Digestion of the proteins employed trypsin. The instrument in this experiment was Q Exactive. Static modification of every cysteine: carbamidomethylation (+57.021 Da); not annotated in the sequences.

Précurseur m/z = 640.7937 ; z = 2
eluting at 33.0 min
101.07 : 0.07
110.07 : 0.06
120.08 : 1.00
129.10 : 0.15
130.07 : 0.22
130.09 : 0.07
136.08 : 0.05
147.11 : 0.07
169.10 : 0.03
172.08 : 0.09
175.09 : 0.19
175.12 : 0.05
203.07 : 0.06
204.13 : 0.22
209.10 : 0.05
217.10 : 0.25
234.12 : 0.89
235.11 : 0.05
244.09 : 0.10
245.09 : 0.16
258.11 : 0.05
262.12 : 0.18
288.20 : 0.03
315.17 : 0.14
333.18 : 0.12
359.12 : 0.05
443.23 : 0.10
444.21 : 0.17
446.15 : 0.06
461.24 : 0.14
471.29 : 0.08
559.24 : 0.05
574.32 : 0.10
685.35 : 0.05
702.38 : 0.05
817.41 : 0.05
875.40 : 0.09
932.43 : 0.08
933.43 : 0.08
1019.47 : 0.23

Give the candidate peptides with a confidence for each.
NFSDDQLQEGK
Posterior probability: 99%

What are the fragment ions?
| m/z | ion |
|---|---|
| 101.07 | Imm-Q |
| 120.08 | Imm-F |
| 129.10 | y1-H2O |
| 130.09 | y1-NH3 |
| 147.11 | y1 |
| 203.07 | internal SD |
| 204.13 | y2 |
| 217.10 | internal FS-H2O |
| 234.12 | a2 |
| 235.11 | internal FS |
| 244.09 | internal DQ |
| 245.09 | b2-NH3 |
| 258.11 | internal QE |
| 262.12 | b2 |
| 315.17 | y3-H2O |
| 333.18 | y3 |
| 359.12 | internal DDQ |
| 443.23 | y4-H2O |
| 444.21 | y4-NH3 |
| 446.15 | internal SDDQ |
| 461.24 | y4 |
| 574.32 | y5 |
| 685.35 | y6-NH3 |
| 702.38 | y6 |
| 817.41 | y7 |
| 932.43 | y8 |
| 933.43 | y8 isotope |
| 1019.47 | y9 |

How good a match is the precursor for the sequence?
Compared with the calculated m/z (640.7913), the error amounts to +3.7 ppm.

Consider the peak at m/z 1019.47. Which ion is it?
At m/z 1019.47 the ion is y9, which denotes the last 9 residues (SDDQLQEGK), charge 1+.